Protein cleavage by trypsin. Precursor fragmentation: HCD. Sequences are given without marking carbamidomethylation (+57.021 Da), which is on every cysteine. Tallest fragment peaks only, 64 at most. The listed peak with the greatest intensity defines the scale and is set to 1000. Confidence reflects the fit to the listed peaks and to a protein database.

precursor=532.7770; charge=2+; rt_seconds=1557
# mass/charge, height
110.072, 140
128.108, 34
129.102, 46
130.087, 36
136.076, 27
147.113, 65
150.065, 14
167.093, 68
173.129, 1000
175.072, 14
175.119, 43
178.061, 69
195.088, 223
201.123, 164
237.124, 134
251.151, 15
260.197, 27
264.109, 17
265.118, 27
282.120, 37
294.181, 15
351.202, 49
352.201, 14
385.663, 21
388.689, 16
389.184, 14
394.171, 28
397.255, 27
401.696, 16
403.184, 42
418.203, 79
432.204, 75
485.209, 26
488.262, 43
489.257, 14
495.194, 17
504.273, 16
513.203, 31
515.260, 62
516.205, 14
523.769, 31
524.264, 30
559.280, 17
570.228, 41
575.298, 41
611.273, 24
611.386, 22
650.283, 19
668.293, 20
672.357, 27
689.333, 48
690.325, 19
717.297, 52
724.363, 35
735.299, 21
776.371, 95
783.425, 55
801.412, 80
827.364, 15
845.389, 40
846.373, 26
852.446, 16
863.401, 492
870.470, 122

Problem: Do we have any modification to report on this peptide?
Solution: No.

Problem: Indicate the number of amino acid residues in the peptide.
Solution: It has 10 residues.

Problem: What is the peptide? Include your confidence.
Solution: GHSGDLTHLK
Match confidence: 99%

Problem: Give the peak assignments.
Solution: 110.072 = imm. H | 129.102 = y1-H2O | 130.087 = y1-NH3 | 147.113 = y1 | 167.093 = a2 | 195.088 = b2 | 260.197 = y2 | 264.109 = b3-H2O | 282.120 = b3 | 397.255 = y3 | 403.184 = b8^2 | 504.273 = y9^2 | 523.769 = p-H2O^2 | 524.264 = p-NH3^2 | 611.386 = y5 | 650.283 = b7-H2O | 668.293 = b7 | 870.470 = y8
Likely co-fragmented peptide: SISSNSHGFK [z=2] - 201.123 = b2 | 294.181 = y2 | 351.202 = y3 | 488.262 = y4 | 575.298 = y5 | 689.333 = y6 | 776.371 = y7 | 863.401 = y8